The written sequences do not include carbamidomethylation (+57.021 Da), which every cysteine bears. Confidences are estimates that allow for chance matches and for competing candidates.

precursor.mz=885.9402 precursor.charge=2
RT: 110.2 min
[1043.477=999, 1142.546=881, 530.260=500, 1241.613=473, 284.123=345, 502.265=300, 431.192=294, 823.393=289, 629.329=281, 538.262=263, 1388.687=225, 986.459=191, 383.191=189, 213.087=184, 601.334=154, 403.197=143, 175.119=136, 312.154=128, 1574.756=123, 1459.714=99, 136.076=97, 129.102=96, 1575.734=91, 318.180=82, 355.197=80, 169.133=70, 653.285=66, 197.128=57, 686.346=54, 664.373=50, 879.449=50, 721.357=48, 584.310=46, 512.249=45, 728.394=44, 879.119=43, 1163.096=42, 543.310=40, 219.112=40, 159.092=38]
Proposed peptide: VPDAFVVGYGLDYAER
Estimated confidence: 99%
Modifications: none
Calculated mass: 1769.8625 Da
Error: +1.9 ppm
Intensity explained: 91%
Cleavages seen: 11 of 15
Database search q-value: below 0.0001
Taxon: Bacillus atrophaeus
Stretches of unproven order: V1-P2, G10-L11, Y13-E15
Annotated peaks: immonium Y = 136.076, a2 = 169.133, y1 = 175.119, b2 = 197.128, int. PD = 213.087, int. AF = 219.112, int. PDA = 284.123, b3 = 312.154, int. AFV = 318.180, a4 = 355.197, b4 = 383.191, int. PDAF = 431.192, a5 = 502.265, b5-H2O = 512.249, b5 = 530.260, y4 = 538.262, a6 = 601.334, b6 = 629.329, y5 = 653.285, y13-H2O++ = 721.357, b7 = 728.394, y7 = 823.393, y8 = 986.459, y9 = 1043.477, y10 = 1142.546, y11 = 1241.613, y12 = 1388.687, y13 = 1459.714, y14 = 1574.756

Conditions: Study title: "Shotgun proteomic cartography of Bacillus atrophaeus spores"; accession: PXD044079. Sample: Bacillus atrophaeus ATCC 9372. Sample details: strain: ATCC 9372; material: spores; extract: SDS-PAGE single band, trypsin digest. The proteins had been digested by trypsin. These spectra were measured on Q Exactive HF.